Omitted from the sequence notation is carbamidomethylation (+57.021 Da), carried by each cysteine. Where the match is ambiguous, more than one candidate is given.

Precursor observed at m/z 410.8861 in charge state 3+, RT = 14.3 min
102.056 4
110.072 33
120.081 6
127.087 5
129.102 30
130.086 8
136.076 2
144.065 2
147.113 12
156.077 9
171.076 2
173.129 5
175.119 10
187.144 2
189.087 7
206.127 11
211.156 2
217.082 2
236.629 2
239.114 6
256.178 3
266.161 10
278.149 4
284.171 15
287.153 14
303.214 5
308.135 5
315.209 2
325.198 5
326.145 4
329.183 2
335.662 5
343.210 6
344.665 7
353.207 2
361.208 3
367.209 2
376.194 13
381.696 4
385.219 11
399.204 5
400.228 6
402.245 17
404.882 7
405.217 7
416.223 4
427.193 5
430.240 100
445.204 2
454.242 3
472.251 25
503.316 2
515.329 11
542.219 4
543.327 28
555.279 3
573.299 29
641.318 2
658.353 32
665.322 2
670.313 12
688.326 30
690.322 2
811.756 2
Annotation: 110.072 = H immonium, 120.081 = b2-NH3²⁺, 129.102 = y1-H2O, 130.086 = y1-NH3, 147.113 = y1, 171.076 = int. TS-H2O, 189.087 = int. TS, 217.082 = int. DT, 236.629 = y4²⁺, 239.114 = int. TH, 256.178 = b2, 266.161 = y2-H2O, 278.149 = y5-H2O²⁺, 284.171 = y2, 287.153 = y5²⁺, 308.135 = int. STH-H2O, 325.198 = b3-H2O, 326.145 = int. STH, 335.662 = y6-H2O²⁺, 343.210 = b3, 344.665 = y6²⁺, 367.209 = y3-H2O, 385.219 = y3, 402.245 = a4, 404.882 = precursor-H2O³⁺, 405.217 = precursor-H2O³⁺ isotope, 427.193 = int. TSTH, 430.240 = b4, 454.242 = y4-H2O, 472.251 = y4, 515.329 = a5, 543.327 = b5, 573.299 = y5, 658.353 = b6, 670.313 = y6-H2O, 688.326 = y6
Putative IDs:
1. RVSSLDTSTHK, probability 99%
Calculated mass: 1229.6364 Da
Precursor mass error: +0.0 ppm
Bond coverage: 9 of 10
Protein: ATP-dependent RNA helicase DDX50 (DDX50, Q9BQ39)
Observed mass: 1229.636 Da
Stretches of unproven order: R1-V2

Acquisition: The sample originates from Homo sapiens. Sample conditions: strain: HEK293T; medium: DMEM with 10% fetal calf serum and 2 mM glutamine; method: Q Exactive, HCD, label-free. Proteins were digested with trypsin. Precursors were fragmented using HCD.